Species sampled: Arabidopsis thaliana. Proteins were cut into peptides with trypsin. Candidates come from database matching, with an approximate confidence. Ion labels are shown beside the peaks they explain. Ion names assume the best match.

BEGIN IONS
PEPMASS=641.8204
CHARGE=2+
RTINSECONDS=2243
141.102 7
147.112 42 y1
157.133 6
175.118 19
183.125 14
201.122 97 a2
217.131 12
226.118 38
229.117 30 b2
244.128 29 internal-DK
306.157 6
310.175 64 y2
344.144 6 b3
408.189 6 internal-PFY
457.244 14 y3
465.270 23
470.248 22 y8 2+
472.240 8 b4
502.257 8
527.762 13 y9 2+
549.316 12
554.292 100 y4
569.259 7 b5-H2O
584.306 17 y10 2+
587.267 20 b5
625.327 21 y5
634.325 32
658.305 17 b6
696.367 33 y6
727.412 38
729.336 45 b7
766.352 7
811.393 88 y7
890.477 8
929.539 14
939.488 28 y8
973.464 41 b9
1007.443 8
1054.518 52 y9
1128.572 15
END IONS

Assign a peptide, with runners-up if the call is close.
{"DLDKDAAPFYK": 0.99}

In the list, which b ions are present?
b2, b3, b4, b5, b6, b7 and b9.

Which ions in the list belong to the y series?
y1, y2, y3, y4, y5, y6, y7, y8, y9 and y10.